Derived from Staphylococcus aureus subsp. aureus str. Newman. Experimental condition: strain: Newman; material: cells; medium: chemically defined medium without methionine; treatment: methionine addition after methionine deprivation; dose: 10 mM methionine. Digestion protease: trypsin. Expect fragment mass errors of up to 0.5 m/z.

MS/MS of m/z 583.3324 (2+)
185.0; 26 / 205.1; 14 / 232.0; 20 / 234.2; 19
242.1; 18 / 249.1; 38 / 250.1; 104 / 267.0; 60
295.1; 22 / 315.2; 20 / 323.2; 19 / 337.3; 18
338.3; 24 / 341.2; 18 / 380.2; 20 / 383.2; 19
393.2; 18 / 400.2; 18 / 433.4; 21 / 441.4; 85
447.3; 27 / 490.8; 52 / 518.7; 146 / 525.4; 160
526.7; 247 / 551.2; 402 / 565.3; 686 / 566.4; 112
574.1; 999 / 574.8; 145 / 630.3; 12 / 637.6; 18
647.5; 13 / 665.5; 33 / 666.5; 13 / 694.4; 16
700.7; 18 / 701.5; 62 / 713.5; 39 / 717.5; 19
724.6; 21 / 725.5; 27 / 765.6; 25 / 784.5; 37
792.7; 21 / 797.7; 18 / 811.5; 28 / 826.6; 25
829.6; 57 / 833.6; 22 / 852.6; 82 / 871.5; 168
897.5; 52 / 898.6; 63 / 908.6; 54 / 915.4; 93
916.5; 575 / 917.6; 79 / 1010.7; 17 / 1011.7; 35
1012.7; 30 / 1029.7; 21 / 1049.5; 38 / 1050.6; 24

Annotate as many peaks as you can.
y4 441.4 | y6 701.5 | y7 829.6 | y8 916.5 | y9(2+) 526.7 | b2 250.1 | b6 725.5 | b7 826.6 | b8 897.5 | b9 1011.7 | y7-18 811.5 | y8-18 898.6 | b4-18 447.3 | prec-18(2+) 574.1 | y8 isotope 917.6

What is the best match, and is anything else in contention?
IK[Label:13C(6)15N(2)]SQLM[Oxidation]TANK[Label:13C(6)15N(2)]
ID confidence: confident, 99%